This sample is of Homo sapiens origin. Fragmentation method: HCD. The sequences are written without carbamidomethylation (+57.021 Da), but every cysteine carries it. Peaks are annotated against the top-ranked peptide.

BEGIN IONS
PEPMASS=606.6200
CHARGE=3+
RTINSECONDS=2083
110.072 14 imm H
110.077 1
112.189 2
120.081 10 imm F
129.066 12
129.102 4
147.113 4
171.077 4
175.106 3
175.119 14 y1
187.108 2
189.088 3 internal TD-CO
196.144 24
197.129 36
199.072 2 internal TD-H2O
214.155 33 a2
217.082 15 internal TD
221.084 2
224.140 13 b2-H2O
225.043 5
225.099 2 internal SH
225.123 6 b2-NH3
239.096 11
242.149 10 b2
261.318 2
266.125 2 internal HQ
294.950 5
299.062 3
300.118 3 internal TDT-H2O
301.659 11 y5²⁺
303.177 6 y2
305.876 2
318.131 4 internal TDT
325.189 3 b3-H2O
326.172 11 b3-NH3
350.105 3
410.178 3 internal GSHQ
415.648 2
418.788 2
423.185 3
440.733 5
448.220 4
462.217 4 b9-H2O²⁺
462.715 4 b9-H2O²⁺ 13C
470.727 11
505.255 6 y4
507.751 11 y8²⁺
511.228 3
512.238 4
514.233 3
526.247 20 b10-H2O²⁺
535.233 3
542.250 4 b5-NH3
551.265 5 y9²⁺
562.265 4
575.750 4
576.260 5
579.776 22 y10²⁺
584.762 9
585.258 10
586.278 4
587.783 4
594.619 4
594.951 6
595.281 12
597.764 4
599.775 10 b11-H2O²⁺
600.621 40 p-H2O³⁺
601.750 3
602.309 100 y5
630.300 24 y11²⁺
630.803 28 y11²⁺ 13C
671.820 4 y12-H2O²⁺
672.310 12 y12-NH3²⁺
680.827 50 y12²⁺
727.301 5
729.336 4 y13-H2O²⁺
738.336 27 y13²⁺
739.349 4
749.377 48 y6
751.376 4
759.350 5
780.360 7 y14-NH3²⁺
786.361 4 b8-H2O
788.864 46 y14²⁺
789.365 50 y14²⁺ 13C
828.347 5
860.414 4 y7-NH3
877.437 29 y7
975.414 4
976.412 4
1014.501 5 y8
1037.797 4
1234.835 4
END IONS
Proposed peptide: QITDTTGSHQFPAMQR
Est. probability: 90%
Modifications: none
Bonds covered: 13 of 15
Precursor neutral mass: 1816.838 Da
Residues the ladder does not order: Q1-I2, A13-M14